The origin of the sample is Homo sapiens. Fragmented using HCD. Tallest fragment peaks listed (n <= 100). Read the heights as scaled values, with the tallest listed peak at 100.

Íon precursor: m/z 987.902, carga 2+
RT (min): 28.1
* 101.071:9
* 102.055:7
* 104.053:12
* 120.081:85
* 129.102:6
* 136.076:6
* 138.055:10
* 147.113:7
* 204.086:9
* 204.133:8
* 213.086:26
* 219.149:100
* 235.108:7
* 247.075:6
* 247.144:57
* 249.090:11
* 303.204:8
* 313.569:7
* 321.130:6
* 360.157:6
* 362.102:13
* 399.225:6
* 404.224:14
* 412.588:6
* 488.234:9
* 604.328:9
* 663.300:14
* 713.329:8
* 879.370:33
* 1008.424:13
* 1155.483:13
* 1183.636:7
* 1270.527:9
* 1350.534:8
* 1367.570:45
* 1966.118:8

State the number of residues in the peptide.
Its length is 17 residues.

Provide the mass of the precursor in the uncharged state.
In daltons, 1973.789, from (m/z − 1.00728) × 2.

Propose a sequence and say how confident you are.
FVMDDPDFESEGSDTQR - very high

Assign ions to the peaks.
219.149 a2; 120.081 F immonium; 247.144 b2; 1367.570 y12; 879.370 y8; 213.086 DP internal; 404.224 y3; 663.300 y6; 1155.483 y10; 362.102 MDD internal; 1008.424 y9; 104.053 M immonium; 101.071 Q immonium; 1270.527 y11; 1350.534 y12-NH3; 102.055 E immonium; 360.157 PDF internal; 247.075 MD internal

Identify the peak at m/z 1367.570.
The identity of the m/z 1367.570 peak is y12: the last 12 residues (PDFESEGSDTQR), charge 1+.

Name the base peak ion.
You are looking at a2 at m/z 219.149, which corresponds to the first 2 residues (FV), charge 1+, minus CO.

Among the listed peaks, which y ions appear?
y3, y6, y8, y9, y10, y11 and y12.